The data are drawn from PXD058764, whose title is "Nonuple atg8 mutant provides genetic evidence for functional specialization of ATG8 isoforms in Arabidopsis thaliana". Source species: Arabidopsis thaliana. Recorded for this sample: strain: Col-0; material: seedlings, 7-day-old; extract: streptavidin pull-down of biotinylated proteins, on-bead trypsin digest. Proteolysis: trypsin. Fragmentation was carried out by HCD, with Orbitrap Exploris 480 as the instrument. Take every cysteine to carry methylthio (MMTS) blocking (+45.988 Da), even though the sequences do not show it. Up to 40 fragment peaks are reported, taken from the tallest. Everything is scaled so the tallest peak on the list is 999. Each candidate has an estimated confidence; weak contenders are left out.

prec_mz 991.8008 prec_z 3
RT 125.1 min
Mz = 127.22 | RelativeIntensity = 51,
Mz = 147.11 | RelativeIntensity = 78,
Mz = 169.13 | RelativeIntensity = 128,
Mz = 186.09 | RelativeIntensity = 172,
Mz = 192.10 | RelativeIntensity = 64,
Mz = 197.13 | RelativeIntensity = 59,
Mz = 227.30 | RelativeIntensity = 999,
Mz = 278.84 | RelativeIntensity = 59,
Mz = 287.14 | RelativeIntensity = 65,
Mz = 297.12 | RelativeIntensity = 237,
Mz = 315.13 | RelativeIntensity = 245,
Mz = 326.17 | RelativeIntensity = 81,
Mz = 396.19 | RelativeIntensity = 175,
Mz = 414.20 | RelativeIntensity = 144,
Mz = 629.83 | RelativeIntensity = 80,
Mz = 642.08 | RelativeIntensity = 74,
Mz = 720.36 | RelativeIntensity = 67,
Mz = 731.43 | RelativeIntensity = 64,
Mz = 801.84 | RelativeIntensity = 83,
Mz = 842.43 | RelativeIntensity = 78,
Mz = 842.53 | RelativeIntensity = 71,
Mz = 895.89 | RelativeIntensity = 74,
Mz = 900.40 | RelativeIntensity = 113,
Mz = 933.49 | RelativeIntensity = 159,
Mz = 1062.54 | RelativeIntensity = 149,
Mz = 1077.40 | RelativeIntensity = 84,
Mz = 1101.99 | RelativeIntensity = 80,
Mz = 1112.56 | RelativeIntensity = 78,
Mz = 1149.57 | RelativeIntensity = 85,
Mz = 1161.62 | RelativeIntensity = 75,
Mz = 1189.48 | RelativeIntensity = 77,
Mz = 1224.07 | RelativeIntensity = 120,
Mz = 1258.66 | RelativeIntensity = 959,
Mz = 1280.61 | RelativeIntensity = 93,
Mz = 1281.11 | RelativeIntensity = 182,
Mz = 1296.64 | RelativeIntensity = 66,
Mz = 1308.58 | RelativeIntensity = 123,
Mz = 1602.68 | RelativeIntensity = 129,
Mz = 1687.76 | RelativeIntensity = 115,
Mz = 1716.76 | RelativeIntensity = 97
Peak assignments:
ion	m/z
y1	147.11
y7	731.43
y9	933.49
y10	1062.54
y11	1161.62
y12	1258.66
y12++	629.83
y21++	1149.57
y22++	1224.07
y23++	1280.61
b3	315.13
b4	414.20
b14	1602.68
b3-H2O	297.12
b4-H2O	396.19
a3	287.14
int PV-CO	169.13
int GQ	186.09
int PV	197.13
int PVE	326.17
y23++ isotope	1281.11
Putative peptide: EGQVLCYIEQLGGQIPVESDVSGEIVK, carrying a calcium ion in place of two protons (+37.947 Da) at an undetermined site (prob. 0.40)